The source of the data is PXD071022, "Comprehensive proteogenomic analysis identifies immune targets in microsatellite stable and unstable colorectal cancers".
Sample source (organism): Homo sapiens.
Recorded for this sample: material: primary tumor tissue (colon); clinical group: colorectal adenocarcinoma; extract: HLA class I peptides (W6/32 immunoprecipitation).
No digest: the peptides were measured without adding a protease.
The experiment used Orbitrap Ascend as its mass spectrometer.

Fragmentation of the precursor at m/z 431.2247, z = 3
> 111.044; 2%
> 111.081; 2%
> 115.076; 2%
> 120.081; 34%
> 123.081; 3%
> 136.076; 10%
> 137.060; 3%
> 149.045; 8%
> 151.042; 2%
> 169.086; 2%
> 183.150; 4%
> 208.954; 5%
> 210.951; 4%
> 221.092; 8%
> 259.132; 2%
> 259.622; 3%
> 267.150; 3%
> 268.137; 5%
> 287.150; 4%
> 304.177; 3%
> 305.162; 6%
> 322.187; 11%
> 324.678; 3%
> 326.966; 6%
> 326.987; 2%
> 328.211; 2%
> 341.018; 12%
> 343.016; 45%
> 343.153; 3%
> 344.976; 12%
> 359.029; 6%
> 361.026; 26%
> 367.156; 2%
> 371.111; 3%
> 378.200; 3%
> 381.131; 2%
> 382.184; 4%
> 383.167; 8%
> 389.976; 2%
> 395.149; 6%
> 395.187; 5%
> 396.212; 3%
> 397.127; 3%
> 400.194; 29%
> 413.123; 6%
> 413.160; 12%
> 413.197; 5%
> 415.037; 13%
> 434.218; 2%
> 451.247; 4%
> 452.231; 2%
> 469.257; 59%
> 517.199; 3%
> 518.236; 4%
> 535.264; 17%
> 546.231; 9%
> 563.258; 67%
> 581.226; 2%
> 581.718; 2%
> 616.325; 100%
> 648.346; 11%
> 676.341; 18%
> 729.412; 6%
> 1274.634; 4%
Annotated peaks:
y2 +RF	322.19
y3 +F	469.26
y4 +F	616.33
y5 +I	729.41
b3 +QRD	400.19
b4 +Y	563.26
b5 +I	676.34
y2-H2O	304.18
y2-NH3	305.16
y3-H2O	451.25
y3-NH3	452.23
b2-NH3	268.14
b3-H2O	382.18
b3-NH3	383.17
b4-NH3	546.23
a4	535.26
a5	648.35
imm. F	120.08
imm. Y	136.08
Rank 1: QRDYIFFRF
Confidence in the match: secure, 99%
Alternatives: none in contention
Modifications: none
Calculated mass: 1290.6509 Da
Precursor mass error: +1.0 ppm
Bonds covered: 5 of 8
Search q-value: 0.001
Source protein: Ribosome production factor 1 (RPF1, Q9H9Y2)
Protein positions: 284-292
Organism: Homo sapiens
Order not shown by the fragments: Q1-D3, R8-F9